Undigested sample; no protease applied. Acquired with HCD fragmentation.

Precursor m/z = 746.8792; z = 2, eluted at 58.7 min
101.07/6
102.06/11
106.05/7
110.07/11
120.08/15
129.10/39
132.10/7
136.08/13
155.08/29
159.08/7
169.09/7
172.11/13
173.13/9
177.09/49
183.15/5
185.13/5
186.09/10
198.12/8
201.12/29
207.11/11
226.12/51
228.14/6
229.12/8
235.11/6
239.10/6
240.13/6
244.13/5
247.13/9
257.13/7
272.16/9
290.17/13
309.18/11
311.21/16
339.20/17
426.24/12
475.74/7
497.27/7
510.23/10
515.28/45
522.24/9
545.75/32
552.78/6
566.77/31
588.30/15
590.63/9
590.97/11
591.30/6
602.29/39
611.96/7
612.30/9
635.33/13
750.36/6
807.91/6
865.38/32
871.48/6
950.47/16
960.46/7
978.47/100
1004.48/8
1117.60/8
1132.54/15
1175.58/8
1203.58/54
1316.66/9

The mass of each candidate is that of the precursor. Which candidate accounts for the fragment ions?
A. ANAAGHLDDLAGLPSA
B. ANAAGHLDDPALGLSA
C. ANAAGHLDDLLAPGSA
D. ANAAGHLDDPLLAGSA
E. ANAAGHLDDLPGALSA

E: ANAAGHLDDLPGALSA. Matched b and y ion counts: 10 for A, 11 for B, 10 for C, 8 for D and 15 for E.

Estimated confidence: near certain, 99%
Labelled peaks: b10 (978.47); b13 (1203.58); internal PGA (226.12); y2 (177.09); y6 (515.28); b13(2+) (602.29); b9 (865.38); b12(2+) (566.77); internal LS (201.12); internal PG (155.08); internal LPGA (339.20); a10 (950.47); b12 (1132.54); y3 (290.17); b7 (635.33); internal PGALS (426.24); H immonium (110.07); b2 (186.09); b14 (1316.66); y3-H2O (272.16); b6 (522.24); internal LS-CO (173.13); a13 (1175.58); internal LD (229.12); b10-H2O (960.46); b3 (257.13); y2-H2O (159.08); y6-H2O (497.27); b8 (750.36); internal AL (185.13)